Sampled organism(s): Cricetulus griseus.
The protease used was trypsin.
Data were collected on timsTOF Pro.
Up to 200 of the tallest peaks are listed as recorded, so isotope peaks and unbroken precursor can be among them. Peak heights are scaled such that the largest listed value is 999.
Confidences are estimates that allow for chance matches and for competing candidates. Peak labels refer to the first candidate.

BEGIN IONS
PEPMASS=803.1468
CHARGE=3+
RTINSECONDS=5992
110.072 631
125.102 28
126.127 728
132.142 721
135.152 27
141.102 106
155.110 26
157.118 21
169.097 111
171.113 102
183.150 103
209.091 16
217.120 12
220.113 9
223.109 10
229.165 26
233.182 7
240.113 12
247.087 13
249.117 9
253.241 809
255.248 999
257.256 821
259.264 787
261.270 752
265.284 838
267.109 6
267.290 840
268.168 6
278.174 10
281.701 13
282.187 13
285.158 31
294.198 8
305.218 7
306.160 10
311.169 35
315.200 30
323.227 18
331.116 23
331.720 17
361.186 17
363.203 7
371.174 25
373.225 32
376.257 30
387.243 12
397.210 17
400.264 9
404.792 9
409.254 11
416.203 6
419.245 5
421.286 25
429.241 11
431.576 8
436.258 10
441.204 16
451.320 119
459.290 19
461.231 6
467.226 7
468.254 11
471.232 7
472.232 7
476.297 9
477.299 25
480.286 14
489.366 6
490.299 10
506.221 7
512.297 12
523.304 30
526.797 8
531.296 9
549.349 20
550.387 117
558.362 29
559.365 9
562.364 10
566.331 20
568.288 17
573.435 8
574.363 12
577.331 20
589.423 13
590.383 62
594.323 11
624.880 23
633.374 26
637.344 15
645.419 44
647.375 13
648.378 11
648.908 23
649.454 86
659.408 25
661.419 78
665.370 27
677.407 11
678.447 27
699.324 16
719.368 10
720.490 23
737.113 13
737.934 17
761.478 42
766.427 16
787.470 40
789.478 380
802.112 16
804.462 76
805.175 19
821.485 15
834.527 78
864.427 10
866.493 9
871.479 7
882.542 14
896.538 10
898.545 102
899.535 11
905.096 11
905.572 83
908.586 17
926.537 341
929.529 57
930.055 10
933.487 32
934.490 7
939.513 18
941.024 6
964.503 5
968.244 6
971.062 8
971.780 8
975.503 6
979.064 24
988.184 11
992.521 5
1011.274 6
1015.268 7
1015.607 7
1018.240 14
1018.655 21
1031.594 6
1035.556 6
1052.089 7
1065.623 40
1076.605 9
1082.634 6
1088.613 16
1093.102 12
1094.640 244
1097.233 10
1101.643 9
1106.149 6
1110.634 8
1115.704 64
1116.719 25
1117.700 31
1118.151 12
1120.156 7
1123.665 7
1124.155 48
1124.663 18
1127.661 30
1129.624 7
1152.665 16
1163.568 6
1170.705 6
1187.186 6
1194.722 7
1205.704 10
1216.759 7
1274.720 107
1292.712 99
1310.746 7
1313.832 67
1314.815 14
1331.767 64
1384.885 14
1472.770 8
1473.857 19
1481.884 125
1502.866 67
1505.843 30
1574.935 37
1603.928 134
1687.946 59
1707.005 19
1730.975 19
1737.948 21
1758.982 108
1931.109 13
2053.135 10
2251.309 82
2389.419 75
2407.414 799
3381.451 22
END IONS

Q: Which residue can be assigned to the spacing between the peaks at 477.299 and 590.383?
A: Gap 113.084: leucine or isoleucine (L/I), residue mass 113.084.

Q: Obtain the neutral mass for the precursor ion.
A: It comes to 2406.419 Da, via (m/z − 1.00728) × 3.

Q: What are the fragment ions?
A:
* 451.32 = y1
* 550.39 = y2
* 649.45 = y3
* 720.49 = y4
* 834.53 = y5
* 905.57 = y6
* 1018.66 = y7
* 1115.70 = y8
* 558.36 = y8++
* 1216.76 = y9
* 1481.88 = y12
* 376.26 = b1
* 477.30 = b2
* 590.38 = b3
* 661.42 = b4
* 789.48 = b5
* 926.54 = b6
* 512.30 = b7++
* 1094.64 = b8
* 1292.71 = b10
* 1502.87 = b12
* 1687.95 = b14
* 1758.98 = b15
* 929.53 = b16++
* 979.06 = b17++
* 409.25 = y5-NH3++
* 459.29 = b2-H2O
* 1076.61 = b8-H2O
* 1274.72 = b10-H2O
* 871.48 = b15-NH3++
* 898.55 = a6
* 285.16 = internal-NAV
* 566.33 = internal-PLANAV
* 577.33 = internal-PAPTPL
* 594.32 = internal-PTPLAN
* 110.07 = Imm-H
* 126.13 = reporter ion
* 132.14 = reporter ion
* 135.15 = reporter ion

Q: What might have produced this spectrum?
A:
1. [+304.2071]-ATLAQHPAPTPLANAVVK[+304.2071] - 0.99

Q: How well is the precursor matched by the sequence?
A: The computed m/z is 803.1487; the error is therefore -2.4 ppm.